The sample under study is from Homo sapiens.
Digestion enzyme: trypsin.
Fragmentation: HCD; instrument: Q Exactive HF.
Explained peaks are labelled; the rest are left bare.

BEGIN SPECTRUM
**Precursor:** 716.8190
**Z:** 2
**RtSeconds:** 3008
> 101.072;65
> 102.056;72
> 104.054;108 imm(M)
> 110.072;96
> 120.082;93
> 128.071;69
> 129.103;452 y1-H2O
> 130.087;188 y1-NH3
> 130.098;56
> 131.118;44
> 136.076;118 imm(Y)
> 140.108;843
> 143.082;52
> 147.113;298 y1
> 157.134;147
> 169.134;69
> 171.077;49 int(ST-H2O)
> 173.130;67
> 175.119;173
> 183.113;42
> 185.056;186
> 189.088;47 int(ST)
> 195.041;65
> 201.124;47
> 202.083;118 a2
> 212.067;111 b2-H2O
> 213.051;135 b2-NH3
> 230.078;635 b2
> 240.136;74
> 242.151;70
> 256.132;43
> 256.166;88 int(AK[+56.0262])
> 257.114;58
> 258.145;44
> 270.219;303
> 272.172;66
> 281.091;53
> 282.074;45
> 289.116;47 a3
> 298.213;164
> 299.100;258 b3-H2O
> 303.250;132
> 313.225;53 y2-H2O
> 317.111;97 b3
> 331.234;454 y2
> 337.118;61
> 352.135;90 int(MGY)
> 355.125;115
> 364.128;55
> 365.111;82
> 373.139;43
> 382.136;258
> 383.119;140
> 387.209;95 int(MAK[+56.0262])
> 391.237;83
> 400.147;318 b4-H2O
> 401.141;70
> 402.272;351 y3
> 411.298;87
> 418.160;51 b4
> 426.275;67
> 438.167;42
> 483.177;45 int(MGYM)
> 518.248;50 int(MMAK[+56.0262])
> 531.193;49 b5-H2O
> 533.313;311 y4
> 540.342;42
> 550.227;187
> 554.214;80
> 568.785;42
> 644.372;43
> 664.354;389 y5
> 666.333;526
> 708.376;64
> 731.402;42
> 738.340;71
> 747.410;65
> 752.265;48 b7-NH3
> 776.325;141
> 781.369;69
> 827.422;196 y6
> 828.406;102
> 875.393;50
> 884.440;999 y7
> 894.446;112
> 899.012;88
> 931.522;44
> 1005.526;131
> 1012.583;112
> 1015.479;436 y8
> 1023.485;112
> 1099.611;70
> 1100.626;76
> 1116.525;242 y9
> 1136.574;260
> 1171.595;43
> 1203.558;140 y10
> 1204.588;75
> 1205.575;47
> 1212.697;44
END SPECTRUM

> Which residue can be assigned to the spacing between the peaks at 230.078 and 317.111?
They sit 87.033 apart, and that matches serine (S) (residue mass 87.032).

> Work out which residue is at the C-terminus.
Residue: lysine (K).

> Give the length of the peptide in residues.
A total of 12 residues.

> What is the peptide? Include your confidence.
{"DNSTMGYMMAK[+56.0262]K": 0.90}